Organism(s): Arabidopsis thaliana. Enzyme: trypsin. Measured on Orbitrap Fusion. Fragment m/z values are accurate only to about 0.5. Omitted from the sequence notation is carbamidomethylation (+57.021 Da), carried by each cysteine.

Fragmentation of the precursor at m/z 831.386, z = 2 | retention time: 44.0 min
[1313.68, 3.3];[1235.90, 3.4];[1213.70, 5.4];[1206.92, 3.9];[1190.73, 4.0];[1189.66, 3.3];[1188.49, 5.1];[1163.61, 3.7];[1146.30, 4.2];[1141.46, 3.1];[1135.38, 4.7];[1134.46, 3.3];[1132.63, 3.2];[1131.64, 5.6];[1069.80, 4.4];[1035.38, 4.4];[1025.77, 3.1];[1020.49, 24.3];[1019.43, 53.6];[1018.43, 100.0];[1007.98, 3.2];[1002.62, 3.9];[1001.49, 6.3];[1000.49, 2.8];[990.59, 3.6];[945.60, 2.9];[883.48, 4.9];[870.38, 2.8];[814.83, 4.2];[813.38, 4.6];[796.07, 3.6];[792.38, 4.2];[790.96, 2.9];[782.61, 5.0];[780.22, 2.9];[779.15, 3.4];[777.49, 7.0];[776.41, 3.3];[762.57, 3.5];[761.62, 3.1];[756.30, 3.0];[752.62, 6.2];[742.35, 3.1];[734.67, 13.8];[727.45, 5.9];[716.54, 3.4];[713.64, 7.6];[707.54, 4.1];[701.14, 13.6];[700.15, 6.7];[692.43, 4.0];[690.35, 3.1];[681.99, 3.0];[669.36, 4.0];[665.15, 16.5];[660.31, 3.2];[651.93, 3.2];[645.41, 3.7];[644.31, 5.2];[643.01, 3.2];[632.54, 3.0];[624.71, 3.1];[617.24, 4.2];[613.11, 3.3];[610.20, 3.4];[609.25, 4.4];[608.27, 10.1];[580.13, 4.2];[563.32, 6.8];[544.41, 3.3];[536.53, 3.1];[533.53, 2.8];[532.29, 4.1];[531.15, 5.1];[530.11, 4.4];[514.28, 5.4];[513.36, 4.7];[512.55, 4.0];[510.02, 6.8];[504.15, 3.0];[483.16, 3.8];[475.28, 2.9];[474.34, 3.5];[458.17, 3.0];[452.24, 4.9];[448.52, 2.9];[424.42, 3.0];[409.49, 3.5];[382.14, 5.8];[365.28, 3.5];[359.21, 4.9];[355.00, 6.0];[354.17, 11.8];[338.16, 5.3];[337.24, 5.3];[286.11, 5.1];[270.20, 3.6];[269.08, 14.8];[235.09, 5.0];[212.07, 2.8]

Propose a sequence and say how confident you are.
DFPNGIPECGTDALR
Certainty: secure, 99%

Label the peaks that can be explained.
ion	m/z
a_2	235.09
y_3	359.21
b_5-18	513.36
b_5-17	514.28
b_5	531.15
b_6	644.31
y_7	792.38
b_8	870.38
y_9-18	1000.49
y_9-17	1001.49
y_9-17 M+1	1002.62
y_9	1018.43
y_9 M+1	1019.43
y_10	1131.64
y_10 M+1	1132.63

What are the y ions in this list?
y3, y7, y9 and y10.

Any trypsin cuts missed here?
No.

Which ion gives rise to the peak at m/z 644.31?
m/z: 644.31 | Ion: b_6 | Description: the first 6 residues (DFPNGI), charge 1+